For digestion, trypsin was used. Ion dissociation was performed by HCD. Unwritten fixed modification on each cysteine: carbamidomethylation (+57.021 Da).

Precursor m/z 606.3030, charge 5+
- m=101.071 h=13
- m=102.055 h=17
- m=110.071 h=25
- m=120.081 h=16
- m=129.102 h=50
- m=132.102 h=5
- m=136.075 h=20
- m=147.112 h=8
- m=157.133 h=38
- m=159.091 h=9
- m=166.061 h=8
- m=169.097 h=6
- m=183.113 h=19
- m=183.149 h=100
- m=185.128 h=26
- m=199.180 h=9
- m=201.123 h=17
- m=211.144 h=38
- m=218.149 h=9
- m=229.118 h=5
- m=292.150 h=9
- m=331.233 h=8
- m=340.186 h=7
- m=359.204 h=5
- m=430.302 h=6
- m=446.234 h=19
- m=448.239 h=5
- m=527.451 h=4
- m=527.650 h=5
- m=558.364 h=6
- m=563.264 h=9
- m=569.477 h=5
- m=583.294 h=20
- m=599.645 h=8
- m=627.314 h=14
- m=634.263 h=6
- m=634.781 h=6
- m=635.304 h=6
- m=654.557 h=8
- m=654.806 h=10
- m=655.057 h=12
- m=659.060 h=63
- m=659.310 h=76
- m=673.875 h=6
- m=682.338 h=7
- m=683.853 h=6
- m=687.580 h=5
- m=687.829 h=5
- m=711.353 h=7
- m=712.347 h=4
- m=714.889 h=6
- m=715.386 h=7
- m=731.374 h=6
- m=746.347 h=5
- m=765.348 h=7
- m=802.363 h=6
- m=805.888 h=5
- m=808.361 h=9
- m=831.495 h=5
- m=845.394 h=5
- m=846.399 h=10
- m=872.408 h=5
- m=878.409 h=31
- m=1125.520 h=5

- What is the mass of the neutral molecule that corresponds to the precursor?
  Subtract 1.00728 from the m/z and multiply the result by 5: 3026.479 Da.

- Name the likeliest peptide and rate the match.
  IAPLPLEGHDSTWDEIKDDALQHSSPR - 99%

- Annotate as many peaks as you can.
  101.071 (imm. Q) | 102.055 (imm. E) | 110.071 (imm. H) | 157.133 (a2) | 159.091 (imm. W) | 185.128 (b2) | 292.150 (y5²⁺) | 340.186 (PLE internal) | 359.204 (y3) | 446.234 (y4) | 448.239 (y8²⁺) | 563.264 (y10²⁺) | 569.477 (y25⁵⁺) | 583.294 (y5) | 627.314 (y11²⁺) | 683.853 (y12²⁺) | 711.353 (y6) | 746.347 (y19³⁺) | 765.348 (y20³⁺) | 805.888 (y14²⁺) | 808.361 (y21³⁺) | 878.409 (y23³⁺) | 1125.520 (y10)